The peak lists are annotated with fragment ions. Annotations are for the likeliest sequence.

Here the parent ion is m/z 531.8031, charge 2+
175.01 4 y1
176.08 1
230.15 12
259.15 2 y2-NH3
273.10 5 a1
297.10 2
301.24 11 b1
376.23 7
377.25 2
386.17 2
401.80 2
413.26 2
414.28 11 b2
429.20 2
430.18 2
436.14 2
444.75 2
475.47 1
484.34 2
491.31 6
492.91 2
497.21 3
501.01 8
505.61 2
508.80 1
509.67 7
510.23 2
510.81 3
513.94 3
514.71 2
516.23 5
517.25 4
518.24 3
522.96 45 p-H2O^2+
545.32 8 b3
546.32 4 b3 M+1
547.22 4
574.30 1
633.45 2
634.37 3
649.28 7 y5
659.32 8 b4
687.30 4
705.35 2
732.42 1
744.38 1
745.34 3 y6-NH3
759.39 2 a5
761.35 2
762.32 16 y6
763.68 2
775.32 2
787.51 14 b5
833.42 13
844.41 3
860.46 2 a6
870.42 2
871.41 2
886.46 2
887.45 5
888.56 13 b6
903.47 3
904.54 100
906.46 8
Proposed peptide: [TMT6plex]-AIMNQTR, probability 98%
Modified residues: a TMT 6/10/11-plex tag on the N-terminus | Chemical formula: C41[13C]4H80N13[15N]O13S | Monoisotopic mass: 1061.5855 Da | Mass error: +5.8 ppm | Matched intensity: 38% | Cleavages seen: 6 of 6 | Precursor neutral mass: 1061.592 Da | Order not shown by the fragments: none

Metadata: The sample was taken from Escherichia coli. Sample conditions: strain: DH5-alpha; material: cell lysate digest; medium: LB broth. The protease here was trypsin. Which instrument and fragmentation? Orbitrap Fusion and CID. Fragment tolerance: 0.5 m/z.